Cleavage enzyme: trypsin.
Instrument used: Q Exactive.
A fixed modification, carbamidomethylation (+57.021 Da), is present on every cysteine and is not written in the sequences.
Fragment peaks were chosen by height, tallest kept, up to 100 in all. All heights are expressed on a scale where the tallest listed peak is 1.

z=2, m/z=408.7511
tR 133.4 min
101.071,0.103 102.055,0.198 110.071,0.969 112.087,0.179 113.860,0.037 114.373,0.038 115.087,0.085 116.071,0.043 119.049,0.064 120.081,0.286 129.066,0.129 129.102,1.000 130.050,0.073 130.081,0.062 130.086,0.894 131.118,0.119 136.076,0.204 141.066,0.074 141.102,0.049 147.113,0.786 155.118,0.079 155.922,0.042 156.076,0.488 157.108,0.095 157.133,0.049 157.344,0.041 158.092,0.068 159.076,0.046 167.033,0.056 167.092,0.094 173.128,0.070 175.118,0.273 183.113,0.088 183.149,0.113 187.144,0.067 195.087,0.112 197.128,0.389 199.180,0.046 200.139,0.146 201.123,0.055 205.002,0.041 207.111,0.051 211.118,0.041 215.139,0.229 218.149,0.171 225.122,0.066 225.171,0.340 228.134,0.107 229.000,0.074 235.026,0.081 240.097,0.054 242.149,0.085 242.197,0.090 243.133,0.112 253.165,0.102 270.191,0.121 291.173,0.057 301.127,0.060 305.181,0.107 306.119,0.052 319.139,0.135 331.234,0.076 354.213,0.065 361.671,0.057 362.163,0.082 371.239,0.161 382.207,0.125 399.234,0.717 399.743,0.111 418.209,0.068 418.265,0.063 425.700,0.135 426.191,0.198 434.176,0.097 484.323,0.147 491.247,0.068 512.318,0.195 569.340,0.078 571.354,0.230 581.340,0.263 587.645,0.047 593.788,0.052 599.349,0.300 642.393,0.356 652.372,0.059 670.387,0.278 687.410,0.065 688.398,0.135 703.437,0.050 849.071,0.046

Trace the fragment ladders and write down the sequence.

Taking the precursor at m/z 408.7511 with its charge of 2+, we get a neutral mass of 815.488 Da.

y series (read from the C-terminus; start 19.018, water plus a proton):
y1 147.113: +128.095 = K
y2 218.149: +71.036 = A
y3 305.181: +87.032 = S
y4 418.265: +113.084 = L/I
Difference between MH+ and the last y ion: 398.23 = an unresolved gap

With a proton (1.007) as the starting point, the b ladder from the N-terminus reads:
b2 270.191: +269.184 = perhaps L/I + R (order unknown)
b3 399.234: +129.043 = E
b4 512.318: +113.084 = L/I
b5 599.349: +87.031 = S
b6 670.387: +71.038 = A
MH+ less water exceeds the last b ion by 128.10, corresponding to K

These steps get as far as [269.184]ELSAK, leaving the gaps open. L is written for L/I.

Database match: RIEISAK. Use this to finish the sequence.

269.184 Da is RI, whose residues add up to 269.185.
Peptide mass: 815.487 Da (calculated).

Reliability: 98%
Peak identities: y1 +K at 147.113; y2 +A at 218.149; y3 +S at 305.181; y4 +I at 418.265; b2 +RI at 270.191; b3 +E at 399.234; b4 +I at 512.318; b5 +S at 599.349; b6 +A at 670.387; y1-H2O at 129.102; y1-NH3 at 130.086; y2-H2O at 200.139; y2-NH3 at 201.123; b2-NH3 at 253.165; b3-NH3 at 382.207; b5-H2O at 581.340; b5-H2O^2 at 291.173; b6-H2O at 652.372; a2 at 242.197; a3 at 371.239; a4 at 484.323; a5 at 571.354; a6 at 642.393; prec-H2O^2 at 399.743; imm E at 102.055; imm R-NH3 at 112.087